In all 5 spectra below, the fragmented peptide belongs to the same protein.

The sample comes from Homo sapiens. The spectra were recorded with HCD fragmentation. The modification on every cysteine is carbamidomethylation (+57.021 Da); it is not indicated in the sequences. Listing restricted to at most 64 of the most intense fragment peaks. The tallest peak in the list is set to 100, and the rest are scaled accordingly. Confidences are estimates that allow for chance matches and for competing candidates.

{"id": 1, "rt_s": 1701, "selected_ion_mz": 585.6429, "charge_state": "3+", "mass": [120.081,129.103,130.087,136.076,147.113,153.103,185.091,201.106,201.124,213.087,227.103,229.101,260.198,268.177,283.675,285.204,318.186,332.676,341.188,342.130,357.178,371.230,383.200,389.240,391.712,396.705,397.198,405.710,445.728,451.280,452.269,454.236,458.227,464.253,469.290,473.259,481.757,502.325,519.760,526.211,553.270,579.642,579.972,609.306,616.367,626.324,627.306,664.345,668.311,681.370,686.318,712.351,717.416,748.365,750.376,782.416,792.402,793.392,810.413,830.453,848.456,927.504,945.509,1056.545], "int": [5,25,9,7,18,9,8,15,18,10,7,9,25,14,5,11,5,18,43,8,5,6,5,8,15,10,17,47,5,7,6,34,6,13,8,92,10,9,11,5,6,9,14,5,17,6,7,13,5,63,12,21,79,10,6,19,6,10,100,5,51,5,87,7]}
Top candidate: KRPSPDEPMTNLELK
P(correct): 0.99
Assignments: 147.113 (y1 +K) | 260.198 (y2 +L) | 389.240 (y3 +E) | 502.325 (y4 +L) | 616.367 (y5 +N) | 717.416 (y6 +T) | 848.456 (y7 +M) | 945.509 (y8 +P) | 473.259 (y8^2) | 285.204 (b2 +KR) | 469.290 (b4 +PS) | 283.675 (b5^2 +P) | 681.370 (b6 +D) | 341.188 (b6^2) | 810.413 (b7 +E) | 405.710 (b7^2) | 454.236 (b8^2 +P) | 519.760 (b9^2 +M) | 627.306 (b11^2 +TN) | 748.365 (b13^2 +LE) | 129.103 (y1-H2O) | 130.087 (y1-NH3) | 371.230 (y3-H2O) | 830.453 (y7-H2O) | 927.504 (y8-H2O) | 464.253 (y8-H2O^2) | 1056.545 (y9-H2O) | 268.177 (b2-NH3) | 451.280 (b4-H2O) | 664.345 (b6-NH3) | 332.676 (b6-NH3^2) | 792.402 (b7-H2O) | 793.392 (b7-NH3) | 396.705 (b7-H2O^2) | 397.198 (b7-NH3^2) | 445.728 (b8-NH3^2) | 782.416 (a7) | 579.642 (prec-H2O^3) | 579.972 (prec-NH3^3) | 185.091 (internal-PS) | 201.106 (internal-PM-CO) | 213.087 (internal-PD) | 227.103 (internal-EP) | 229.101 (internal-PM) | 342.130 (internal-PDE) | 357.178 (internal-NLE) | 458.227 (internal-TNLE) | 686.318 (internal-PMTNLE)

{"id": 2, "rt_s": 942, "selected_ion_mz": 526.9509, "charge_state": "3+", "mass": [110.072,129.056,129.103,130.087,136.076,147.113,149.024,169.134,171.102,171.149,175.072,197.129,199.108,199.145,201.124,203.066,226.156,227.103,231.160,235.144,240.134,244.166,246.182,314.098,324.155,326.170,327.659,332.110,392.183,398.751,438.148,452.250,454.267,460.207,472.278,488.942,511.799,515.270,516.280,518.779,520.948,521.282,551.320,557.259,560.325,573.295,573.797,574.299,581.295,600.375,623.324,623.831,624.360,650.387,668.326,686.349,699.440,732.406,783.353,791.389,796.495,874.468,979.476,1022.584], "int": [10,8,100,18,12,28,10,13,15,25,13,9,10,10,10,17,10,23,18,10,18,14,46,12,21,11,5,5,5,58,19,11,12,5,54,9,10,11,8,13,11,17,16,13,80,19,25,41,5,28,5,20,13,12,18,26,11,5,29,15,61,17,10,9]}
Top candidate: N(deam)SEKPPEPVKPEVK
P(correct): 0.99
Assignments: 147.113 (y1 +K) | 246.182 (y2 +V) | 472.278 (y4 +PE) | 600.375 (y5 +K) | 699.440 (y6 +V) | 796.495 (y7 +P) | 398.751 (y7^2) | 1022.584 (y9 +PE) | 511.799 (y9^2) | 560.325 (y10^2 +P) | 732.406 (y13^2 +SEK) | 203.066 (b2 +N(deam)S) | 332.110 (b3 +E) | 460.207 (b4 +K) | 557.259 (b5 +P) | 327.659 (b6^2 +P) | 783.353 (b7 +E) | 392.183 (b7^2) | 979.476 (b9 +PV) | 129.103 (y1-H2O) | 130.087 (y1-NH3) | 454.267 (y4-H2O) | 551.320 (y10-H2O^2) | 314.098 (b3-H2O) | 175.072 (a2) | 520.948 (prec-H2O^3) | 521.282 (prec-NH3^3) | 169.134 (internal-PV-CO) | 197.129 (internal-PV) | 199.108 (internal-PE-CO) | 226.156 (internal-KP) | 227.103 (internal-PE) | 324.155 (internal-PPE) | 326.170 (internal-EPV) | 452.250 (internal-EKPP) | 650.387 (internal-PVKPEV)

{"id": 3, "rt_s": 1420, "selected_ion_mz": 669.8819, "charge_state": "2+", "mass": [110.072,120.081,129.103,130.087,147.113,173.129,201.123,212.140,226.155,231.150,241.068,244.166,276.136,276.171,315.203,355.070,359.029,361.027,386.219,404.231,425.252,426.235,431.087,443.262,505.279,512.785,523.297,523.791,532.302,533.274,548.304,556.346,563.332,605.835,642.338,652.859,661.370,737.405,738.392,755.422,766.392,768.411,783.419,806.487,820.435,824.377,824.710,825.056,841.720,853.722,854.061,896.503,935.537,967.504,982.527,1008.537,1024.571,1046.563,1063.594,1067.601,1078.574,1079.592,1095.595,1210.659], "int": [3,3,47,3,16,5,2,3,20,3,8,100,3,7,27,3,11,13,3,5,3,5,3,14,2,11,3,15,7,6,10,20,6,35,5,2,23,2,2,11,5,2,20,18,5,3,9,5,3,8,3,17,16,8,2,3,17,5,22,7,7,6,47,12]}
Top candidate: KFQEHIIQAPK
P(correct): 0.99
Assignments: 147.113 (y1 +K) | 244.166 (y2 +P) | 315.203 (y3 +A) | 443.262 (y4 +Q) | 556.346 (y5 +I) | 806.487 (y7 +HI) | 935.537 (y8 +E) | 1063.594 (y9 +Q) | 532.302 (y9^2) | 1210.659 (y10 +F) | 605.835 (y10^2) | 276.171 (b2 +KF) | 404.231 (b3 +Q) | 533.274 (b4 +E) | 783.419 (b6 +HI) | 896.503 (b7 +I) | 1024.571 (b8 +Q) | 512.785 (b8^2) | 1095.595 (b9 +A) | 548.304 (b9^2) | 129.103 (y1-H2O) | 130.087 (y1-NH3) | 226.155 (y2-H2O) | 425.252 (y4-H2O) | 426.235 (y4-NH3) | 1046.563 (y9-NH3) | 523.297 (y9-H2O^2) | 523.791 (y9-NH3^2) | 386.219 (b3-H2O) | 766.392 (b6-NH3) | 1078.574 (b9-NH3) | 505.279 (a4) | 755.422 (a6) | 1067.601 (a9) | 661.370 (prec-NH3^2) | 276.136 (internal-FQ) | 110.072 (imm(H)) | 120.081 (imm(F))

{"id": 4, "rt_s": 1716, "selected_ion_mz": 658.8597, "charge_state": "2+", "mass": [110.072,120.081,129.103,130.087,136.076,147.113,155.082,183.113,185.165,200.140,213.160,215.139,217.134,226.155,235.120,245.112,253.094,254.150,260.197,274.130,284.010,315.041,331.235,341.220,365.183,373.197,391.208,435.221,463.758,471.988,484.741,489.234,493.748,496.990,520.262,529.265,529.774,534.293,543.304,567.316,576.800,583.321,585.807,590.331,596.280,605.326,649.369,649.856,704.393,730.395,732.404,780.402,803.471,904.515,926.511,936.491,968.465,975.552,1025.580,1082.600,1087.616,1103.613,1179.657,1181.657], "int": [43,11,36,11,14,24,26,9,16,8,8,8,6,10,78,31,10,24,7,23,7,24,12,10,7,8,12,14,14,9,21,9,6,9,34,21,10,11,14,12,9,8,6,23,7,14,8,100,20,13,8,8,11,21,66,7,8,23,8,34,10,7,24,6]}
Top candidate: HPGVPVFHDALK
P(correct): 0.99
Assignments: 147.113 (y1 +K) | 260.197 (y2 +L) | 331.235 (y3 +A) | 583.321 (y5 +HD) | 730.395 (y6 +F) | 926.511 (y8 +PV) | 463.758 (y8^2) | 1025.580 (y9 +V) | 1082.600 (y10 +G) | 1179.657 (y11 +P) | 590.331 (y11^2) | 235.120 (b2 +HP) | 391.208 (b4 +GV) | 493.748 (b9^2) | 529.265 (b10^2 +A) | 585.807 (b11^2 +L) | 129.103 (y1-H2O) | 130.087 (y1-NH3) | 274.130 (b3-H2O) | 373.197 (b4-H2O) | 484.741 (b9-H2O^2) | 520.262 (b10-H2O^2) | 576.800 (b11-H2O^2) | 649.856 (prec-H2O^2) | 155.082 (internal-PG) | 253.094 (internal-HD) | 254.150 (internal-PGV) | 596.280 (internal-PVFHD) | 110.072 (imm(H)) | 120.081 (imm(F))

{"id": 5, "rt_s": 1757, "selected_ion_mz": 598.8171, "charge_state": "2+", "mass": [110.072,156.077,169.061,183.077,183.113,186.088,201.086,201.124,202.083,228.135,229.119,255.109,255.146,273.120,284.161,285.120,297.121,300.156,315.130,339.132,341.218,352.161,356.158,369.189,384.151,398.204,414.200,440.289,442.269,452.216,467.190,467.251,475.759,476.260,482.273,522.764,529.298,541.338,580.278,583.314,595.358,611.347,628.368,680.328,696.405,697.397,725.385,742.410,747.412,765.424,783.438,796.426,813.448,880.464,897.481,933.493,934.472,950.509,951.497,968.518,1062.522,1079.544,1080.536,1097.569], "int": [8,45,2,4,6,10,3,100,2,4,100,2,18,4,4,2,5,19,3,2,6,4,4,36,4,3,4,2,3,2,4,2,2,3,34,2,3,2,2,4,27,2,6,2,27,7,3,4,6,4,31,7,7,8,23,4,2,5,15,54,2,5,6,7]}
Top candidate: VEANSTLLNVH
P(correct): 0.99
Assignments: 156.077 (y1 +H) | 255.146 (y2 +V) | 369.189 (y3 +N) | 482.273 (y4 +L) | 595.358 (y5 +L) | 696.405 (y6 +T) | 783.438 (y7 +S) | 897.481 (y8 +N) | 968.518 (y9 +A) | 1097.569 (y10 +E) | 229.119 (b2 +VE) | 300.156 (b3 +A) | 414.200 (b4 +N) | 352.161 (y3-NH3) | 765.424 (y7-H2O) | 950.509 (y9-H2O) | 951.497 (y9-NH3) | 475.759 (y9-H2O^2) | 1079.544 (y10-H2O) | 1080.536 (y10-NH3) | 201.124 (a2) | 183.077 (internal-EA-H2O) | 186.088 (internal-AN) | 201.086 (internal-EA) | 202.083 (internal-NS) | 228.135 (internal-LN) | 255.109 (internal-ANS-H2O) | 273.120 (internal-ANS) | 297.121 (internal-EAN-H2O) | 315.130 (internal-EAN) | 341.218 (internal-LLN) | 440.289 (internal-LLNV) | 442.269 (internal-TLLN) | 110.072 (imm(H))

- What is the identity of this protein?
  Cysteine and histidine-rich domain-containing protein 1 (CHORDC1, Q9UHD1).

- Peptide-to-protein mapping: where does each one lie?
  HPGVPVFHDALK (27-38), NSEKPPEPVKPEVK (65-78), KFQEHIIQAPK (91-101), KRPSPDEPMTNLELK (107-121), VEANSTLLNVH (257-267).

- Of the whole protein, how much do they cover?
  The coverage comes to 63 of 332 residues, or 19%.